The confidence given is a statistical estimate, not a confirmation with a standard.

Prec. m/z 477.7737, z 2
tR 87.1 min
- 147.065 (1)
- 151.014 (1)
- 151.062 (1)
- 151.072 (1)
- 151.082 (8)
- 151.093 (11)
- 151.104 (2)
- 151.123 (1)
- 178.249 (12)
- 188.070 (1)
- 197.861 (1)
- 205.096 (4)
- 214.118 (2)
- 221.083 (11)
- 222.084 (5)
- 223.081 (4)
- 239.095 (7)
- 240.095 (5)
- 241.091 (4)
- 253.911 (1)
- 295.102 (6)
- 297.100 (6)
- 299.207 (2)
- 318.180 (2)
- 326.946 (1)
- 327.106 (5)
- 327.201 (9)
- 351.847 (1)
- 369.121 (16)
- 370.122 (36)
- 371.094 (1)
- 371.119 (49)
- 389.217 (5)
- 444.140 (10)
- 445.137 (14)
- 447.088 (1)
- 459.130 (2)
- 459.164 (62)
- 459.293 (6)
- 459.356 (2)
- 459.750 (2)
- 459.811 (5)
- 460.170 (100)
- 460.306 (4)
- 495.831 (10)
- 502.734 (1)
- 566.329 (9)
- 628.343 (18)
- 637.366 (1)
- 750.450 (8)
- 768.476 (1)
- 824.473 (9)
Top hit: AAALPAAALW
Est. probability: 0.90
Mods: none; Molecular formula: C46H71N11O11; Monoisotopic mass: 953.5335 Da; Cleavages seen: 5 of 9; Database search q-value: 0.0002; Protein match: Antigen peptide transporter 1 (TAP1, Q03518); Species: Homo sapiens; Measured neutral mass: 953.533 Da; Stretches of unproven order: P5-A7
Labelled peaks: {"y_1": 205.096, "y_2": 318.180, "y_3": 389.217, "y_6": 628.343, "b_3": 214.118, "b_4": 327.201, "b_7": 566.329, "b_8": 637.366, "b_9": 750.450, "a_4": 299.207}

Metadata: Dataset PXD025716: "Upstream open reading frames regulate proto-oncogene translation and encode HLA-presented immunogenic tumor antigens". Origin (species): Homo sapiens. HLA class I immunoaffinity purification with pan-HLA antibody W6/32 from CD34-enriched progenitor cells; peptides separated on 25 cm PepMap nano-LC column, 90 min gradient, Orbitrap Fusion Lumos, data-dependent top-speed CID, m/z 400–650. The sample: material: CD34-enriched hematopoietic progenitor cells from mobilized blood; clinical group: benign (no hematological malignancy); extract: HLA class I peptides (W6/32 immunoaffinity); method: nano-LC-MS/MS, Orbitrap Fusion Lumos, CID, positive. No protease digestion was performed before the peptides were measured. Method used for fragmentation: CID.